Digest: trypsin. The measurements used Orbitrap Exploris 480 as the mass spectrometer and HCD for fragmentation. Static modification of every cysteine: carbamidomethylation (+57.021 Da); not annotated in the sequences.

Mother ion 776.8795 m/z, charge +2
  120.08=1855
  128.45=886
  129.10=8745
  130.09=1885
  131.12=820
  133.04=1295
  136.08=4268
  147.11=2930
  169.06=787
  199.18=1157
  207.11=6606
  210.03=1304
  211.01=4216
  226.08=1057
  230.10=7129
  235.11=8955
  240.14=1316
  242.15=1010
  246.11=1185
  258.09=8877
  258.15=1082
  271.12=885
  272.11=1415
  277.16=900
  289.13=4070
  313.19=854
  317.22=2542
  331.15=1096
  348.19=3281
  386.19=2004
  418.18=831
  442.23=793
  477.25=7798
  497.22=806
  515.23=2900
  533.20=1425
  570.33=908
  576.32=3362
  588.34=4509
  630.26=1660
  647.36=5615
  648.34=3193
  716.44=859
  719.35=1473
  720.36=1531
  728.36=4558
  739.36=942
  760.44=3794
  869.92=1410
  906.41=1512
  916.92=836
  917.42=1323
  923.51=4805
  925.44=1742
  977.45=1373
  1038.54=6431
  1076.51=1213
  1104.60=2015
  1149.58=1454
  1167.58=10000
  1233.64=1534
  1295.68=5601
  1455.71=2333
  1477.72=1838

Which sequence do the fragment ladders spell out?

Precursor: m/z 776.8795; charge: 2+; neutral mass: 1551.744 Da.

y ladder from the C-terminus, baseline water + proton = 19.018:
y1 147.11: +128.09 = K
y3 317.22: +170.11 = possibly A + V, or G + L/I (order not shown)
y4 477.25: +160.03 = C(+57.02)
y5 576.32: +99.07 = V
y6 647.36: +71.04 = A
y7 760.44: +113.08 = L/I
y8 923.51: +163.07 = Y
y9 1038.54: +115.03 = D
y10 1167.58: +129.04 = E
y11 1295.68: +128.10 = K
y12 1455.71: +160.03 = C(+57.02)
From the last y ion to the intact peptide (MH+): 97.04 = P

b ladder (N-terminus first), start = proton (1.007):
b2 258.09: +257.08 = possibly C(+57.02) + P, or E + Q (order not shown)
b3 386.19: +128.10 = K
b4 515.23: +129.04 = E
b5 630.26: +115.03 = D
b7 906.41: +276.15 = possibly L/I + Y (order not shown)
b8 977.45: +71.04 = A
b9 1076.51: +99.06 = V

From these steps alone: PCKEDYLAVC[gap 170.11]K. L = Leu or Ile.

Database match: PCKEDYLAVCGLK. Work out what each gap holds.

GL weighs 170.106, for the gap of 170.11.
Calculated mass 1551.743 Da; observed 1551.744 Da.

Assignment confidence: 0.99
Peak assignments: y10 1167.58; b2 258.09; y1-H2O 129.10; y4 477.25; a2 230.10; y9 1038.54; y6 647.36; y11 1295.68; y8 923.51; y12++ 728.36; Imm-Y 136.08; CK internal 289.13; y7 760.44; y5 576.32; YLA internal 348.19; y11++ 648.34; y1 147.11; b4 515.23; y3 317.22; y12 1455.71; b3 386.19; y1-NH3 130.09; b5 630.26; b7 906.41; y12-H2O++ 719.35; y10-H2O 1149.58; CKED internal 533.20; b8 977.45; KE-H2O internal 240.14; Imm-C(cam) 133.04; b9 1076.51; AVC internal 331.15; KE internal 258.15; YL internal 277.16; CKE internal 418.18; b4-H2O 497.22